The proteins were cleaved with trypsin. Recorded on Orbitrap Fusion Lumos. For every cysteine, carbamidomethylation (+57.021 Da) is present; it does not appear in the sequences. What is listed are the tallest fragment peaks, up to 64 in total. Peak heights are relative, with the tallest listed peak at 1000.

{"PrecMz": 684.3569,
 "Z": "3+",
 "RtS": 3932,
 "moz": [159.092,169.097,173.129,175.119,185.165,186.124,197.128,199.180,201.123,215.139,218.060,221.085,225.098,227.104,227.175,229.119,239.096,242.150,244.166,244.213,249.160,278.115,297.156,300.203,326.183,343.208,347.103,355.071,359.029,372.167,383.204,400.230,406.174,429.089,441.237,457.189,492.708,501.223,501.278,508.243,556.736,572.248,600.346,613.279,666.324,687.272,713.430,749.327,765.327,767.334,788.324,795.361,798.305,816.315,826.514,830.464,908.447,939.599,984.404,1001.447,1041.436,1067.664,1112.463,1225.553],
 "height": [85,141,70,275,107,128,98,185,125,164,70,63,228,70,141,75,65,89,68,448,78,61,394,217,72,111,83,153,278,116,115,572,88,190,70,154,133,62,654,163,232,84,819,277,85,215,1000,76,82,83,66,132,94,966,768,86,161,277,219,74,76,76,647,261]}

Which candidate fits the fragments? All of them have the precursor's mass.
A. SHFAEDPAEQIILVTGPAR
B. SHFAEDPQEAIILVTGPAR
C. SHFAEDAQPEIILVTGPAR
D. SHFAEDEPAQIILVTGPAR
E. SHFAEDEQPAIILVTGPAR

It is D, SHFAEDEPAQIILVTGPAR. b and y ion matches: 19 for A, 17 for B, 16 for C, 21 for D and 18 for E.

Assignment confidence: secure, 99%
Interpreted peaks: 175.12 y1, 343.21 y3, 400.23 y4, 501.28 y5, 600.35 y6, 713.43 y7, 826.51 y8, 939.60 y9, 1067.66 y10, 225.10 b2, 372.17 b3, 572.25 b5, 687.27 b6, 816.32 b7, 457.19 b8^2, 984.40 b9, 492.71 b9^2, 1112.46 b10, 556.74 b10^2, 1225.55 b11, 613.28 b11^2, 326.18 y3-NH3, 383.20 y4-NH3, 798.31 b7-H2O, 788.32 a7, 169.10 internal PA, 173.13 internal VT-CO, 199.18 internal II-CO, 201.12 internal VT, 227.10 internal EP, 227.18 internal II, 242.15 internal QI, 297.16 internal PAQ